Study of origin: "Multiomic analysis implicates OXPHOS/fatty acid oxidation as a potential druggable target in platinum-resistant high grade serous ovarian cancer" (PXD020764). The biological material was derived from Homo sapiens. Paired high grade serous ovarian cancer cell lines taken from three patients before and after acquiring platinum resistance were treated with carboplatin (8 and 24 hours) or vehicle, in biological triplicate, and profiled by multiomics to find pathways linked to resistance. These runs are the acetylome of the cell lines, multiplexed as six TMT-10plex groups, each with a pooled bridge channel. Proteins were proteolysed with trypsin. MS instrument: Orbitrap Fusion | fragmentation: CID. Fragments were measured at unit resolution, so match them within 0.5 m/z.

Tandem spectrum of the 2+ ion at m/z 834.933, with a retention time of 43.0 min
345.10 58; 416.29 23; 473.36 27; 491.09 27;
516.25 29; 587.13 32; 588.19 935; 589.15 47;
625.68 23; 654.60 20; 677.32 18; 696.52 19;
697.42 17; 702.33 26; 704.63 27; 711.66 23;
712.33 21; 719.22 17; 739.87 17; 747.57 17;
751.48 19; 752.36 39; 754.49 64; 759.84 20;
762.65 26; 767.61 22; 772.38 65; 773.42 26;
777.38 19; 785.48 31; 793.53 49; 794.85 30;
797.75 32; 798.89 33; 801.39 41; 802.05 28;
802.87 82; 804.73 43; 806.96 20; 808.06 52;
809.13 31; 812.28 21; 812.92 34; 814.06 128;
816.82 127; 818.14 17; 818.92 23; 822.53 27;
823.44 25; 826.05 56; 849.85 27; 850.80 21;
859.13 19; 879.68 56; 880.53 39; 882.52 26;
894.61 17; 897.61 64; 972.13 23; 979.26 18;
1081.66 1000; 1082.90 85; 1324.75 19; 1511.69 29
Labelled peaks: 345.10 = b1, 416.29 = b2, 473.36 = b3, 588.19 = b4, 772.38 = b6, 773.42 = b6+i, 826.05 = precursor-18^2, 897.61 = y7, 1081.66 = y9
Best candidate: [TMT6plex]-DAGDPSPPNK[Acetyl]MLR (99%)
PTMs: a TMT 6/10/11-plex tag on the N-terminus and acetylation on K10 | Formula: C68[13C]4H118N19[15N]O23S | Share of listed intensity explained: 55% | Bonds covered: 5 of 12 | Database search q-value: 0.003 | Protein's organism: Homo sapiens | Measured neutral mass: 1667.851 Da